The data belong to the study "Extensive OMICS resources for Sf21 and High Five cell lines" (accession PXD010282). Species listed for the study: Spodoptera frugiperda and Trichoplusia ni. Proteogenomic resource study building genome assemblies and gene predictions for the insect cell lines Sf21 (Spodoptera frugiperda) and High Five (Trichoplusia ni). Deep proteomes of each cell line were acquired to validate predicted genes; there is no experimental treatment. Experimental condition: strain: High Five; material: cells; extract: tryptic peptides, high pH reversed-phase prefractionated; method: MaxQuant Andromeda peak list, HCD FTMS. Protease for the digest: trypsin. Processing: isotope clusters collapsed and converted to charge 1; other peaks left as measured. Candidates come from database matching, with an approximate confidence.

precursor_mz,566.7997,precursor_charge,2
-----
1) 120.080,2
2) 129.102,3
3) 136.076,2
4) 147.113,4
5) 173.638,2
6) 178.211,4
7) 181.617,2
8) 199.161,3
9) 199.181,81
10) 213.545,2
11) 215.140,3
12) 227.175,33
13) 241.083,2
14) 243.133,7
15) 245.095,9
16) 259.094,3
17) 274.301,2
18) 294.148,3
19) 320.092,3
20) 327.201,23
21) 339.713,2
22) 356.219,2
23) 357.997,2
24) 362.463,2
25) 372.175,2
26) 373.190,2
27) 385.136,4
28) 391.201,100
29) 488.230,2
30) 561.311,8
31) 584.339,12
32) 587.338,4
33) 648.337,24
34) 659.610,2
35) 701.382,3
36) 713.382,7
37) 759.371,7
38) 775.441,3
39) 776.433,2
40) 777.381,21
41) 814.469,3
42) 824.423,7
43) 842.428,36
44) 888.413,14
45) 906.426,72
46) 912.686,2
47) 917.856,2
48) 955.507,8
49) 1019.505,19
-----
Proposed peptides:
1) LLEESGLPM[Oxidation]K, 99%
Modified residues: oxidation on M9
Monoisotopic mass: 1131.5846 Da
Precursor error: +0.3 ppm
Source protein: Succinate--CoA ligase [GDP-forming] subunit beta, mitochondrial (LOC113492603, A0A7E5VCC1)
Protein's organism: Trichoplusia ni
Labelled peaks: 147.113: y1, 294.148: y2, 391.201: y3, 561.311: y5, 648.337: y6, 777.381: y7, 906.426: y8, 1019.505: y9, 227.175: b2, 356.219: b3, 129.102: y1-H2O, 327.201: y3-CH4SO, 373.190: y3-H2O, 584.339: y6-CH4SO, 713.382: y7-CH4SO, 759.371: y7-H2O, 842.428: y8-CH4SO, 888.413: y8-H2O, 955.507: y9-CH4SO, 199.181: a2, 215.140: int LE-CO, 241.083: int EE-H2O, 243.133: int LE, 245.095: int PM[Oxidation], 259.094: int EE, 372.175: int LEE